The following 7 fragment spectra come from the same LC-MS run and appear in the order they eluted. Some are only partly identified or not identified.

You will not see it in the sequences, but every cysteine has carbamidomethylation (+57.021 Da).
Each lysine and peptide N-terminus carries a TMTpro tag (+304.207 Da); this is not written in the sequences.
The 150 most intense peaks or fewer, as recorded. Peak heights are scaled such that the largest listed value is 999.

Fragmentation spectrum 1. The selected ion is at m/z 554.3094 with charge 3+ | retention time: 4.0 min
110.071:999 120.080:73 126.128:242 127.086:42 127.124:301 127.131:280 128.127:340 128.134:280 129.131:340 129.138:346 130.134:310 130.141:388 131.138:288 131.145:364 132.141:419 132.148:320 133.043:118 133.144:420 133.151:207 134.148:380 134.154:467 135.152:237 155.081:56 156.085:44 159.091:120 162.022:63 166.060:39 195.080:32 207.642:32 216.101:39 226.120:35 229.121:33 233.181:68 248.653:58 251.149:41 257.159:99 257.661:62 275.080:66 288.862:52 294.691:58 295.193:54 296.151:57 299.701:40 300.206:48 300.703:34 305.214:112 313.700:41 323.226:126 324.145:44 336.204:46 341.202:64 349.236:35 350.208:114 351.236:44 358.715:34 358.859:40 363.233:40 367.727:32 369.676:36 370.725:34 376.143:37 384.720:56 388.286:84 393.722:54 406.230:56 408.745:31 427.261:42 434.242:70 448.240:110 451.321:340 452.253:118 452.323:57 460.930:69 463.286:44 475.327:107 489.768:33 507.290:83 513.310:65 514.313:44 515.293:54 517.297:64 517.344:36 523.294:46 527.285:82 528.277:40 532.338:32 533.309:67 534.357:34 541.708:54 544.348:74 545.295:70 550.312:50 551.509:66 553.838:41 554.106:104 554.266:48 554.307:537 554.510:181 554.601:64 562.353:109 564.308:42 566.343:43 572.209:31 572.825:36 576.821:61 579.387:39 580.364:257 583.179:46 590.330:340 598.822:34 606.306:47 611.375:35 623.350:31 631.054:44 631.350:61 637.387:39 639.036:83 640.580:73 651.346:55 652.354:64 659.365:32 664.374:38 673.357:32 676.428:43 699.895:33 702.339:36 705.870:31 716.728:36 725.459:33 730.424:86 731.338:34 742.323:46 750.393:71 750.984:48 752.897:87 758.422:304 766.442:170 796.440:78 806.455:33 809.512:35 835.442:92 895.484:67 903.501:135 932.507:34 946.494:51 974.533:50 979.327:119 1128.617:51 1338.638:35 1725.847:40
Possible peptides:
* PMGPAHWEK 0.99
Elemental formula: C64[13C]14H119N15[15N]4O18S | Intensity explained: 64% | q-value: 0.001 | From protein: Protein FAM98A (FAM98A, Q8NCA5) | Precursor neutral mass: 1659.906 Da | Residues whose order the peaks leave open: P1-M2
Peak assignments: 110.071 (imm. H) | 126.128 (tag reporter) | 127.086 (int(GP-CO)) | 127.124 (tag reporter) | 127.131 (tag reporter) | 128.127 (tag reporter) | 128.134 (tag reporter) | 129.131 (tag reporter) | 129.138 (tag reporter) | 130.134 (tag reporter) | 130.141 (tag reporter) | 131.138 (tag reporter) | 131.145 (tag reporter) | 132.141 (tag reporter) | 132.148 (tag reporter) | 133.144 (tag reporter) | 133.151 (tag reporter) | 134.148 (tag reporter) | 134.154 (tag reporter) | 135.152 (tag reporter) | 155.081 (int(GP)) | 159.091 (imm. W) | 226.120 (int(GPA)) | 296.151 (int(HW-CO)) | 305.214 (tag ion) | 324.145 (int(HW)) | 448.240 (b6^2+) | 451.321 (y1) | 452.253 (y4^2+) | 452.323 (y1 M+1) | 515.293 (b2-H2O) | 533.309 (b2) | 554.307 (precursor^3+) | 562.353 (y2-H2O) | 580.364 (y2) | 590.330 (b3) | 730.424 (a5) | 758.422 (b5) | 766.442 (y3) | 895.484 (b6) | 903.501 (y4) | 974.533 (y5) | 1128.617 (y7)

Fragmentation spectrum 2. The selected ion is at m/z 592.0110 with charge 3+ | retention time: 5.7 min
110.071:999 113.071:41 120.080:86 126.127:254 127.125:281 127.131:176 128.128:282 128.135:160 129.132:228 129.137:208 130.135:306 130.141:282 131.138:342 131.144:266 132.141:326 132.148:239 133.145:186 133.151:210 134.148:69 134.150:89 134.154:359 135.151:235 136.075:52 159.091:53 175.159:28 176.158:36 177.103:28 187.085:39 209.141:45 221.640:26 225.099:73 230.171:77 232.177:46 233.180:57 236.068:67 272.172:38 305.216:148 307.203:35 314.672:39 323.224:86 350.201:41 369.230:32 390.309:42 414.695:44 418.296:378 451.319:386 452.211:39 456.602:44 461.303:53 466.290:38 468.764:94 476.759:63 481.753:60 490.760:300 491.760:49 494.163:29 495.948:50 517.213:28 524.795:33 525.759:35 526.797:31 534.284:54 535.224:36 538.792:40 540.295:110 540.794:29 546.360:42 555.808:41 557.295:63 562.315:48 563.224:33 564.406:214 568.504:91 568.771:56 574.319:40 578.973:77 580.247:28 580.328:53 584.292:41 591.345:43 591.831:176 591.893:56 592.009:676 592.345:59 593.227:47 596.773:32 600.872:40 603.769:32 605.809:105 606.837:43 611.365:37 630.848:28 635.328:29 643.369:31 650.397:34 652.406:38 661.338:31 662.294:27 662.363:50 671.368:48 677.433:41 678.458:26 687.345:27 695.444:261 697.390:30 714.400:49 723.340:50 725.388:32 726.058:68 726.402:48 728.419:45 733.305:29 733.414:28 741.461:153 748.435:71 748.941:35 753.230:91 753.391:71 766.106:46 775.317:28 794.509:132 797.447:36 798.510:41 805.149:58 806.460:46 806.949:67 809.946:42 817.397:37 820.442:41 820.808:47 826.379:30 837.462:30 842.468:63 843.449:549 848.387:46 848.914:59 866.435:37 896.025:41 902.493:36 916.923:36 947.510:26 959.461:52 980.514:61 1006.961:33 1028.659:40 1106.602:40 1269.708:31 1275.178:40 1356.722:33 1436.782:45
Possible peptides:
* LPS[Dehydrated]GSDHVMLK 0.35
* LPSGS[Dehydrated]DHVMLK 0.30
* LPSGSD[Dehydrated]HVMLK 0.20
From protein: Neural cell adhesion molecule 1 (NCAM1, P13591) | Precursor neutral mass: 1773.011 Da
Peak assignments for the first candidate: 110.071 (imm. H) | 126.127 (tag reporter) | 127.125 (tag reporter) | 127.131 (tag reporter) | 128.128 (tag reporter) | 128.135 (tag reporter) | 129.132 (tag reporter) | 129.137 (tag reporter) | 130.135 (tag reporter) | 130.141 (tag reporter) | 131.138 (tag reporter) | 131.144 (tag reporter) | 132.141 (tag reporter) | 132.148 (tag reporter) | 133.145 (tag reporter) | 133.151 (tag reporter) | 134.148 (tag reporter) | 134.150 (tag reporter) | 134.154 (tag reporter) | 135.151 (tag reporter) | 305.216 (tag ion) | 390.309 (a1) | 418.296 (b1) | 451.319 (y1) | 466.290 (y5^2+) | 481.753 (b7-H2O^2+) | 490.760 (b7^2+) | 540.295 (b8^2+) | 540.794 (b8^2+ M+1) | 563.224 (int(PS[Dehydrated]GSDH)) | 564.406 (y2) | 592.009 (precursor^3+) | 592.345 (precursor^3+ M+1) | 605.809 (b9^2+) | 662.363 (b10^2+) | 677.433 (y3-H2O) | 695.444 (y3) | 728.419 (b5) | 794.509 (y4) | 843.449 (b6) | 980.514 (b7) | 1356.722 (y10)

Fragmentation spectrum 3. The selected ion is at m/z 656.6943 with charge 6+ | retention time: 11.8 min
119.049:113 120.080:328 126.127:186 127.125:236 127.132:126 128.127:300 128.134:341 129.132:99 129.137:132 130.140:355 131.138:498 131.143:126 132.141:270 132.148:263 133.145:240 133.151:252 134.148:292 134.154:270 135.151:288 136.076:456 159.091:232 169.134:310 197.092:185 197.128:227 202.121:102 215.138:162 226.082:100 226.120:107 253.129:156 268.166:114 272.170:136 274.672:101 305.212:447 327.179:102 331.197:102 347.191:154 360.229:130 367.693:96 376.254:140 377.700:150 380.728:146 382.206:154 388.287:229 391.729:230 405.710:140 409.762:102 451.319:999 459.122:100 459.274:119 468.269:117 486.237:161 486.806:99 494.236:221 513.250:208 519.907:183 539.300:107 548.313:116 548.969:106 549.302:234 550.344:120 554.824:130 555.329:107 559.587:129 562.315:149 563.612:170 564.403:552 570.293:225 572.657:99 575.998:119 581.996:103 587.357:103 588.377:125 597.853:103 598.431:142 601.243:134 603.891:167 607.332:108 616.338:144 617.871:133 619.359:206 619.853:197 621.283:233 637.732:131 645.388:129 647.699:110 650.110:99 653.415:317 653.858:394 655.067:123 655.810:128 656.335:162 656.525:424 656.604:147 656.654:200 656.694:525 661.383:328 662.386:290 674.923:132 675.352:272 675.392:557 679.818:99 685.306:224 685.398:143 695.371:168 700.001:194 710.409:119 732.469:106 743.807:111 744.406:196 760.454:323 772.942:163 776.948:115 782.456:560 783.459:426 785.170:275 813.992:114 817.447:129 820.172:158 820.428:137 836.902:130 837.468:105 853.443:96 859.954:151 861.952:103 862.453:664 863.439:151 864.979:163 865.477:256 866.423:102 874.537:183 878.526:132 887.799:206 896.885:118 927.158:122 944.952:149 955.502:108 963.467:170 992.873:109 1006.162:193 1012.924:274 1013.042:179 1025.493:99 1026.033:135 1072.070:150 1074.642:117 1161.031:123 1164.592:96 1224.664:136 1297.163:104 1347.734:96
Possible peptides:
* AWEGNYLASKPDTPQTSGTFVPVANELK via the M+2 peak 0.85
* something unlisted 0.15
Elemental formula: C160[13C]21H281N37[15N]6O53 | Intensity explained: 29% | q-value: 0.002 | From protein: Unconventional myosin-Id (MYO1D, O94832) | Precursor neutral mass: 3934.122 Da (M+2 peak) | Residues whose order the peaks leave open: W2-Y6, L7-K10, P11-F20, P22-V23, A24-E26
Peak assignments: 120.080 (imm. F) | 126.127 (tag reporter) | 127.125 (tag reporter) | 127.132 (tag reporter) | 128.127 (tag reporter) | 128.134 (tag reporter) | 129.132 (tag reporter) | 129.137 (tag reporter) | 130.140 (tag reporter) | 131.138 (tag reporter) | 131.143 (tag reporter) | 132.141 (tag reporter) | 132.148 (tag reporter) | 133.145 (tag reporter) | 133.151 (tag reporter) | 134.148 (tag reporter) | 134.154 (tag reporter) | 135.151 (tag reporter) | 136.076 (imm. Y) | 159.091 (imm. W) | 305.212 (tag ion) | 376.254 (b1) | 451.319 (y1) | 564.403 (y2) | 587.357 (y8^2+) | 864.979 (b10^2+) | 865.477 (b10^2+ M+1) | 878.526 (y5) | 1025.493 (b6) | 1074.642 (y7)

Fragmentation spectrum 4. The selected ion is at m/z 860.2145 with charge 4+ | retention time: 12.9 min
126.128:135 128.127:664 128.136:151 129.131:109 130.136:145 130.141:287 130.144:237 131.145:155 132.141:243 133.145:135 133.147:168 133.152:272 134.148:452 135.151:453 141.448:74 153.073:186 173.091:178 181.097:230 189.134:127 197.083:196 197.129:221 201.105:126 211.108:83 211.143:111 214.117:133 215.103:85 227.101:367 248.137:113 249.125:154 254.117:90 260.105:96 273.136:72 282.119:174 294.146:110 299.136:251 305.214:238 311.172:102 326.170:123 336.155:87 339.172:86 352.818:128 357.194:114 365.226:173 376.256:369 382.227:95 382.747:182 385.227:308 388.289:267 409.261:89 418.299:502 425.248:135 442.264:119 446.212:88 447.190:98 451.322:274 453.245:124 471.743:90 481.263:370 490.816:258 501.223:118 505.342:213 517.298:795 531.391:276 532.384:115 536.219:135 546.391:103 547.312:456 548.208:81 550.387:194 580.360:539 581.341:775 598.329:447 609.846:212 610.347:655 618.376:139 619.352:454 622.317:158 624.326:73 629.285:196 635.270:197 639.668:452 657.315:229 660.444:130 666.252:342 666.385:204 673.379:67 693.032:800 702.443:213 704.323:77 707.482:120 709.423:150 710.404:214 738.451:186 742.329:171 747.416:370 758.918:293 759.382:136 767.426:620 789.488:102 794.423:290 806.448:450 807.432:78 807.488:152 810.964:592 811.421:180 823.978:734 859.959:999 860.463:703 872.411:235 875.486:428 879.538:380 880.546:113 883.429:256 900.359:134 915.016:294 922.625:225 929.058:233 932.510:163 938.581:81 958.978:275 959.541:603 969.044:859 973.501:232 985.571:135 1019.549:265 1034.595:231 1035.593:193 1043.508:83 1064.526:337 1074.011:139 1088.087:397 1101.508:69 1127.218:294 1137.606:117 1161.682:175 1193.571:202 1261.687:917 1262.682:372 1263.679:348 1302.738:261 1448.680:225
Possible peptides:
* LIPHNPNAGLSDLMSNPVPMPEVQEK via the M+2 peak 0.99
Elemental formula: C139[13C]14H249N35[15N]4O45S2 | Intensity explained: 38% | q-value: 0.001 | From protein: Ryanodine receptor 2 (RYR2, Q92736) | Precursor neutral mass: 3436.829 Da (M+2 peak) | Residues whose order the peaks leave open: P3-N5, P6-A8, S11-D12, M14-V18, P19-M20, P21-E22, V23-Q24
Peak assignments: 126.128 (tag reporter) | 128.127 (tag reporter) | 128.136 (tag reporter) | 129.131 (tag reporter) | 130.136 (tag reporter) | 130.141 (tag reporter) | 130.144 (tag reporter) | 131.145 (tag reporter) | 132.141 (tag reporter) | 133.145 (tag reporter) | 133.147 (tag reporter) | 133.152 (tag reporter) | 134.148 (tag reporter) | 135.151 (tag reporter) | 299.136 (int(SNP)) | 305.214 (tag ion) | 311.172 (int(NPV)) | 326.170 (int(PEV)) | 418.299 (b1) | 446.212 (int(LMSN)) | 447.190 (int(SDLM)) | 451.322 (y1) | 453.245 (int(PNAGL)) | 517.298 (y6^2+) | 531.391 (b2) | 580.360 (y2) | 581.341 (b8^2+) | 609.846 (b9^2+) | 610.347 (b9^2+ M+1) | 666.385 (b10^2+) | 758.918 (b12-NH3^2+) | 767.426 (b12^2+) | 789.488 (y4-H2O) | 807.488 (y4) | 823.978 (b13^2+) | 879.538 (b5) | 880.546 (b5 M+1) | 1088.087 (b18^2+) | 1161.682 (b8) | 1261.687 (y8) | 1262.682 (y8 M+1) | 1263.679 (y8 M+2)

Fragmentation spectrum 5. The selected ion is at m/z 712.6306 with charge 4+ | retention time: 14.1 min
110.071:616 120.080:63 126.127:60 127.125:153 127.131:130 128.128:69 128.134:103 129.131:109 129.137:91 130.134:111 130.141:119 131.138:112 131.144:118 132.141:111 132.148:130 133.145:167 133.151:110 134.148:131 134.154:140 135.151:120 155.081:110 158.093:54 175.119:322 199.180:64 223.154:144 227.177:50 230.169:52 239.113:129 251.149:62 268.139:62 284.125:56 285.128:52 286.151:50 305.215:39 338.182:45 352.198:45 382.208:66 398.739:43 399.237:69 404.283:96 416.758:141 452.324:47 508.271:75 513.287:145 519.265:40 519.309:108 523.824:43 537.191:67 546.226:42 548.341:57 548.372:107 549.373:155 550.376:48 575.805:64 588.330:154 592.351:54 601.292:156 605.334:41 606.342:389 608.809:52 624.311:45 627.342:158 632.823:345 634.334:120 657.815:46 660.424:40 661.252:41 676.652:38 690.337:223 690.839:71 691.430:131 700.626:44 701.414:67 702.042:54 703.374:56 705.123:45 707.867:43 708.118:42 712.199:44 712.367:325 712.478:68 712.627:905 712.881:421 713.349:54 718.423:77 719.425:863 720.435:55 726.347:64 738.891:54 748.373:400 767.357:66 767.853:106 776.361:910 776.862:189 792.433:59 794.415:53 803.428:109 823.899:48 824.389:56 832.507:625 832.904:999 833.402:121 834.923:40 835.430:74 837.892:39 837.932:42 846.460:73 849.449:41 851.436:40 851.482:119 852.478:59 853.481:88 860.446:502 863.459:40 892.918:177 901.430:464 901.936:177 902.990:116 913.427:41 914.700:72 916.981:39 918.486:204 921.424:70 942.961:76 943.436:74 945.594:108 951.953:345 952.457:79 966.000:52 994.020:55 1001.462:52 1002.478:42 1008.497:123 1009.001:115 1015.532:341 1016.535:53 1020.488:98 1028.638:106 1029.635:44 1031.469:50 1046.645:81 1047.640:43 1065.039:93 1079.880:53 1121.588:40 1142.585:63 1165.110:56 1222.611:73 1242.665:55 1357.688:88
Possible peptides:
* VDSILLTHIGDDNLPGINSMLQR with a sodium ion in place of a proton (+21.982 Da) (unlocalised) 0.90
From protein: Microtubule-associated protein 1B (MAP1B, P46821) | Precursor neutral mass: 2846.493 Da
Peak assignments: 110.071 (imm. H) | 126.127 (tag reporter) | 127.125 (tag reporter) | 127.131 (tag reporter) | 128.128 (tag reporter) | 128.134 (tag reporter) | 129.131 (tag reporter) | 129.137 (tag reporter) | 130.134 (tag reporter) | 130.141 (tag reporter) | 131.138 (tag reporter) | 131.144 (tag reporter) | 132.141 (tag reporter) | 132.148 (tag reporter) | 133.145 (tag reporter) | 133.151 (tag reporter) | 134.148 (tag reporter) | 134.154 (tag reporter) | 135.151 (tag reporter) | 155.081 (int(PG)) | 158.093 (y1-NH3) | 175.119 (y1) | 199.180 (int(IL-CO)) | 223.154 (int(HI-CO)) | 227.177 (int(IL)) | 239.113 (int(TH)) | 251.149 (int(HI)) | 286.151 (y2-NH3) | 305.215 (tag ion) | 352.198 (int(LTH)) | 382.208 (int(NLPG)) | 399.237 (y3-NH3) | 404.283 (b1) | 508.271 (y9^2+) | 519.309 (b2) | 588.330 (b3-H2O) | 592.351 (b8^2+) | 601.292 (y16^3+) | 606.342 (b3) | 634.334 (y5) | 690.337 (y12^2+) | 690.839 (y12^2+ M+1) | 691.430 (a4) | 701.414 (b4-H2O) | 708.118 (precursor-H2O^4+) | 712.627 (precursor^4+) | 712.881 (precursor^4+ M+1) | 719.425 (b4) | 720.435 (b4 M+1) | 748.373 (y6) | 767.357 (y14-H2O^2+) | 767.853 (y14-NH3^2+) | 776.361 (y14^2+) | 776.862 (y14^2+ M+1) | 794.415 (b12-H2O^2+) | 803.428 (b12^2+) | 823.899 (y15-H2O^2+) | 824.389 (y15-NH3^2+) | 832.507 (b5) | 832.904 (y15^2+) | 833.402 (y15^2+ M+1) | 851.436 (b13-H2O^2+) | 860.446 (b13^2+) | 892.918 (y16-NH3^2+) | 901.430 (y16^2+) | 901.936 (y16^2+ M+1) | 916.981 (b14^2+) | 918.486 (y8) | 942.961 (y17-H2O^2+) | 943.436 (y17-NH3^2+) | 945.594 (b6) | 951.953 (y17^2+) | 952.457 (y17^2+ M+1) | 994.020 (b16^2+) | 1008.497 (y18^2+) | 1009.001 (y18^2+ M+1) | 1015.532 (y9) | 1016.535 (y9 M+1) | 1028.638 (b7-H2O) | 1029.635 (b7-H2O M+1) | 1046.645 (b7) | 1047.640 (b7 M+1) | 1065.039 (y19^2+) | 1121.588 (y20^2+) | 1142.585 (b19-NH3^2+) | 1165.110 (y21^2+) | 1222.611 (y22^2+) | 1242.665 (y11)

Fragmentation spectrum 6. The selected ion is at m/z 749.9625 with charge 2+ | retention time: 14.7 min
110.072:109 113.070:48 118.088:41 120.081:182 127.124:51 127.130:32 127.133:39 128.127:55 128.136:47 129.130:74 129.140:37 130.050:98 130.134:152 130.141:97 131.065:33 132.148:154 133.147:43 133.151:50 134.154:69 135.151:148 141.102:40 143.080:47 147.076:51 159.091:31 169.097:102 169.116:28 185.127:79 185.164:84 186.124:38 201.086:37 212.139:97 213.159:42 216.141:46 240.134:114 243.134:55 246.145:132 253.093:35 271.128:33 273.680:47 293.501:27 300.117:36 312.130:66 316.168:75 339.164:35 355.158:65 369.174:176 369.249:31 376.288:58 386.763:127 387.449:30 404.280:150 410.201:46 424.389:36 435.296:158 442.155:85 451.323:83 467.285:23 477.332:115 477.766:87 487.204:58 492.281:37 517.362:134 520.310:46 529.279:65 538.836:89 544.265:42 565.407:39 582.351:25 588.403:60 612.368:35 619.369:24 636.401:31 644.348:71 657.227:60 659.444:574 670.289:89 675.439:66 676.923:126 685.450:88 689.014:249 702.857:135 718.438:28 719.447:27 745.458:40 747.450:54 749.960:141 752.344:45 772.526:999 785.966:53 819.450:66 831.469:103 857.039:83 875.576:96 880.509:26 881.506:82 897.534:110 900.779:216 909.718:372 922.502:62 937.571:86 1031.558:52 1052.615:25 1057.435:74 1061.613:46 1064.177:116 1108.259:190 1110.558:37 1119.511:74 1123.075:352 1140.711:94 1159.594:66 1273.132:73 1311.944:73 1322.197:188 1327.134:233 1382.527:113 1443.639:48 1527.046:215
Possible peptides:
* VLAALPAAELVQ 0.99
Elemental formula: C63[13C]7H120N14[15N]2O19 | Intensity explained: 34% | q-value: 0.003 | From protein: F-box only protein 2 (FBXO2, Q9UK22) | Precursor neutral mass: 1497.910 Da | Residues whose order the peaks leave open: P6-E9
Peak assignments: 127.124 (tag reporter) | 127.130 (tag reporter) | 127.133 (tag reporter) | 128.127 (tag reporter) | 128.136 (tag reporter) | 129.130 (tag reporter) | 129.140 (tag reporter) | 130.134 (tag reporter) | 130.141 (tag reporter) | 132.148 (tag reporter) | 133.147 (tag reporter) | 133.151 (tag reporter) | 134.154 (tag reporter) | 135.151 (tag reporter) | 147.076 (y1) | 240.134 (int(PAA)) | 246.145 (y2) | 369.174 (int(PAAE)) | 369.249 (int(LAAL)) | 376.288 (a1) | 404.280 (b1) | 517.362 (b2) | 588.403 (b3) | 659.444 (b4) | 749.960 (precursor^2+) | 772.526 (b5) | 1140.711 (b9)

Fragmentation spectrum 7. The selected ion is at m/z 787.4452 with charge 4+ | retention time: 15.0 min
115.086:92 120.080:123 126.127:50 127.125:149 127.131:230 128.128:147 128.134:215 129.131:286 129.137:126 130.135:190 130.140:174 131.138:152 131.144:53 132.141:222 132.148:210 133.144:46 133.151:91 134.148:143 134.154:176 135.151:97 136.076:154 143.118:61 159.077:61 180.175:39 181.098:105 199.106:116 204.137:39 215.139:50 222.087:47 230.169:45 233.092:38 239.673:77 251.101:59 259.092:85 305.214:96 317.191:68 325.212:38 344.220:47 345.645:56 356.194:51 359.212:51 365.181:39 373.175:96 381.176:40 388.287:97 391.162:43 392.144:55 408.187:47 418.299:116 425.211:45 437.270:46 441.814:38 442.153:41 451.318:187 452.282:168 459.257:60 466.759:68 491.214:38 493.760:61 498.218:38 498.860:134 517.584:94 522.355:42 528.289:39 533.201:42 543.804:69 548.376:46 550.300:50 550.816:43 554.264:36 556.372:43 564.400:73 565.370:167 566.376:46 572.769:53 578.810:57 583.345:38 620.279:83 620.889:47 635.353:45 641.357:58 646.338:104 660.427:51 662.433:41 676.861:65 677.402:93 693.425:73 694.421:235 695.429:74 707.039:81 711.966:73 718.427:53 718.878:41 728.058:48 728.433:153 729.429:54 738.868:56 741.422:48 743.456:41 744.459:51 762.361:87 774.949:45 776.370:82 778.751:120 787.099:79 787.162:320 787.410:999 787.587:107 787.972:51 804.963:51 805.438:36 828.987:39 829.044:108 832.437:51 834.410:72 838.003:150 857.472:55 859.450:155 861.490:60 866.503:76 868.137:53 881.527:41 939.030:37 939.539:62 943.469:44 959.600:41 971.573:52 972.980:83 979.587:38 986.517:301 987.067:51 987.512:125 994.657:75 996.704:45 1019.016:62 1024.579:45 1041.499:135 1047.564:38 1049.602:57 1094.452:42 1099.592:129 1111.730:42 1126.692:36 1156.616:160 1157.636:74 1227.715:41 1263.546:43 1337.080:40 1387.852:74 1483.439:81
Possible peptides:
* FLYEELGLDSTSVFEDLKK via the M+1 peak 0.99
Elemental formula: C127[13C]21H232N24[15N]6O43 | Intensity explained: 43% | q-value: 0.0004 | From protein: Prolyl endopeptidase-like (PREPL, Q4J6C6) | Precursor neutral mass: 3145.752 Da (M+1 peak) | Residues whose order the peaks leave open: T11-V13, L17-K18
Peak assignments: 120.080 (imm. F) | 126.127 (tag reporter) | 127.125 (tag reporter) | 127.131 (tag reporter) | 128.128 (tag reporter) | 128.134 (tag reporter) | 129.131 (tag reporter) | 129.137 (tag reporter) | 130.135 (tag reporter) | 130.140 (tag reporter) | 131.138 (tag reporter) | 131.144 (tag reporter) | 132.141 (tag reporter) | 132.148 (tag reporter) | 133.144 (tag reporter) | 133.151 (tag reporter) | 134.148 (tag reporter) | 134.154 (tag reporter) | 135.151 (tag reporter) | 136.076 (imm. Y) | 305.214 (tag ion) | 392.144 (int(FED)) | 451.318 (y1) | 452.282 (b1) | 491.214 (int(VFED)) | 498.860 (y3^2+) | 556.372 (y4^2+) | 565.370 (b2) | 566.376 (b2 M+1) | 620.889 (y5^2+) | 694.421 (y6^2+) | 728.433 (b3) | 828.987 (y9-H2O^2+) | 838.003 (y9^2+) | 857.472 (b4) | 881.527 (y10^2+) | 939.030 (y11^2+) | 939.539 (y11^2+ M+1) | 986.517 (b5) | 987.067 (y12-NH3^2+) | 987.512 (b5 M+1) | 996.704 (y3) | 1099.592 (b6) | 1111.730 (y4) | 1156.616 (b7) | 1387.852 (y6)

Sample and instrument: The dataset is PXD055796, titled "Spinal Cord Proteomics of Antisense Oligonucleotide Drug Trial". Sampled organism(s): Homo sapiens. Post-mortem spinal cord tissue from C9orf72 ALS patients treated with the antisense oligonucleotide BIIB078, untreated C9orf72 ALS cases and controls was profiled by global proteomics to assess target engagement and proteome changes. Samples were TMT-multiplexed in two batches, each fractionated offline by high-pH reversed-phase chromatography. The sample: run type: fraction series; material: spinal cord tissue; extract: high-pH reversed-phase peptide fraction; fraction: 06. The peptides result from digestion with trypsin. Fragmentation by HCD; spectra measured on Orbitrap Astral.